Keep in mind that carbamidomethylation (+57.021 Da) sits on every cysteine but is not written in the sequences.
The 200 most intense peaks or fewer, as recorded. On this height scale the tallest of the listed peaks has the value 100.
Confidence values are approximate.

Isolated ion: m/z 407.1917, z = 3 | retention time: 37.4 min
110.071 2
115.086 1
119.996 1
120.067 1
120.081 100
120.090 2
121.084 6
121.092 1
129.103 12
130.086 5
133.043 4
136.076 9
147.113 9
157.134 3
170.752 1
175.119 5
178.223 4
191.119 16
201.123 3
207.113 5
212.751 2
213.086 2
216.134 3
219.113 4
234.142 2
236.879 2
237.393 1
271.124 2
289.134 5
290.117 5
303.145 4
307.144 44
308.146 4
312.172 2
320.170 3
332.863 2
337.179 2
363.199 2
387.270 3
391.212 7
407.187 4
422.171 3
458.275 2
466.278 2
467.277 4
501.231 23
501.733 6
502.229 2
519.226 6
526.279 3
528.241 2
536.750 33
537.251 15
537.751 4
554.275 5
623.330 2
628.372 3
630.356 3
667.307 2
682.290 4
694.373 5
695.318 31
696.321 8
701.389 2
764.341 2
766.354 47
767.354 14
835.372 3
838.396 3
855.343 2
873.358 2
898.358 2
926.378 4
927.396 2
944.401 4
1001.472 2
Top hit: FAYRYPDCK 0.99
Calculated mass: 1218.5492 Da; Precursor error: +3.3 ppm; Bonds covered: 8 of 8; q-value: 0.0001; Protein: Divergent protein kinase domain 2B (Dipk2b, Q8C3I9); Protein positions: 422-430; Observed mass: 1218.553 Da
Explained peaks:
120.081 Imm-F
307.144 y2
536.750 y8++
501.231 y7++
191.119 a2
537.251 y8++ iso1
129.103 y1-H2O
147.113 y1
136.076 Imm-Y
391.212 internal-AYR
121.084 Imm-F iso1
501.733 y7++ iso1
519.226 y4
130.086 y1-NH3
289.134 y2-H2O
554.275 internal-AYRY
290.117 y2-NH3
133.043 Imm-C(cam)
219.113 b2
682.290 y5
308.146 y2 iso1
537.751 y8++ iso2
838.396 y6
422.171 y3
320.170 internal-YR
528.241 y8-NH3++
213.086 internal-PD

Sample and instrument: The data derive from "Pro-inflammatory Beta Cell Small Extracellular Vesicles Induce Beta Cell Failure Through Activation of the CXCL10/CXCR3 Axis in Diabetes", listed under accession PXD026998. The sample is from Mus musculus. Sample details: strain: MIN6; material: small extracellular vesicles from beta cells; treatment: pro-inflammatory cytokines. Protein digestion was performed with trypsin. The spectra come from Orbitrap Fusion Lumos, and fragmentation was by HCD.